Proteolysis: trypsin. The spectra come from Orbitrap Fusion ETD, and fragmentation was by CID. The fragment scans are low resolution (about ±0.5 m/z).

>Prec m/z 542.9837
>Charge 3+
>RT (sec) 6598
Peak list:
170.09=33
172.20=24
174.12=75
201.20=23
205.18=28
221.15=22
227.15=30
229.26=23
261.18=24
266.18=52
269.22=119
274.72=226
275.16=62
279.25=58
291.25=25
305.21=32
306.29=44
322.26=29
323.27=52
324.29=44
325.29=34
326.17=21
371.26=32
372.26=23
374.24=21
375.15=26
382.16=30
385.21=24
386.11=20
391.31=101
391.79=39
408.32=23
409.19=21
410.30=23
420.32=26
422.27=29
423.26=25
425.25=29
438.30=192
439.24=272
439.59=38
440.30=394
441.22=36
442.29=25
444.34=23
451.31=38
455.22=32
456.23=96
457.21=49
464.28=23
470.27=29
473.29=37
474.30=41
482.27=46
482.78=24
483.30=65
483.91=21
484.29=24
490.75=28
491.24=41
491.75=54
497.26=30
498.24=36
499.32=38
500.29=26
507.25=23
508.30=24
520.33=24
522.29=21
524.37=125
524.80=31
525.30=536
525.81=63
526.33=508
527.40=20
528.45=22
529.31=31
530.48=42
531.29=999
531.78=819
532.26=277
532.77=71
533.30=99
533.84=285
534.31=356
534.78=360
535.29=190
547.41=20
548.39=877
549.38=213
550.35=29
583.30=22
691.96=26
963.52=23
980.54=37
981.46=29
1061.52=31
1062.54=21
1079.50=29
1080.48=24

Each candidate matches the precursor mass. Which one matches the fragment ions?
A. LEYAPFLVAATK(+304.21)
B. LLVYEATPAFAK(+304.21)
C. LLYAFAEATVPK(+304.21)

Answer: C
Number of matched b and y ions: 2 for A, 6 for B and 10 for C.

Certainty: 98%
Fragment ions: [(227.15, "b2+"), (274.72, "y2++"), (440.30, "b8++"), (451.31, "y1+"), (531.29, "b10-H2O++ or y2-NH3+"), (548.39, "y2+"), (549.38, "y2+ isotope"), (980.54, "b9+"), (981.46, "b9+ isotope"), (1079.50, "b10+"), (1080.48, "b10+ isotope")]